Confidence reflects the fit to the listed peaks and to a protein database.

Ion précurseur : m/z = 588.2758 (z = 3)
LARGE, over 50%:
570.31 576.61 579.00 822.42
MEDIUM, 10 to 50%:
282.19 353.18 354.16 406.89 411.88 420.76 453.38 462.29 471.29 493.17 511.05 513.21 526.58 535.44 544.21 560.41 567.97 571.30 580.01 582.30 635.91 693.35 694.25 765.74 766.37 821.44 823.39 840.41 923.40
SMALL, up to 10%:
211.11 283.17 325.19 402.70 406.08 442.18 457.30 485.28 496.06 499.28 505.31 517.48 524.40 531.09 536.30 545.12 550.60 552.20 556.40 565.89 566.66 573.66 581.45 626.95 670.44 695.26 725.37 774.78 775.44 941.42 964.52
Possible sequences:
  TIGHGQVFTQNSSYSH (prob. 0.99)
Intensity explained: 27%
Measured neutral mass: 1761.806 Da
Interpreted peaks: 406.08 [y3]; 411.88 [b8-H2O²⁺ or y7²⁺]; 420.76 [b8²⁺]; 462.29 [y8²⁺]; 471.29 [b9²⁺]; 493.17 [y4]; 535.44 [b10²⁺]; 582.30 [parent-H2O³⁺]; 626.95 [b12-H2O²⁺]; 635.91 [b12²⁺]; 670.44 [b13-H2O²⁺]; 693.35 [b7]; 694.25 [y6]; 695.26 [y6 M+1]; 774.78 [y14²⁺]; 840.41 [b8]; 923.40 [y8]; 941.42 [b9]

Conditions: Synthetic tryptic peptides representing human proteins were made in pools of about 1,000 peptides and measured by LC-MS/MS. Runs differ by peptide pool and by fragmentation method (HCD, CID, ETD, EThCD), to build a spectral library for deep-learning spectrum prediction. Sample conditions: run type: standard; material: synthetic tryptic peptide pool. Tandem mass spectra were obtained on Orbitrap Fusion ETD by means of CID fragmentation. Fragment m/z values are accurate only to about 0.5. The sample consists of synthetic peptides.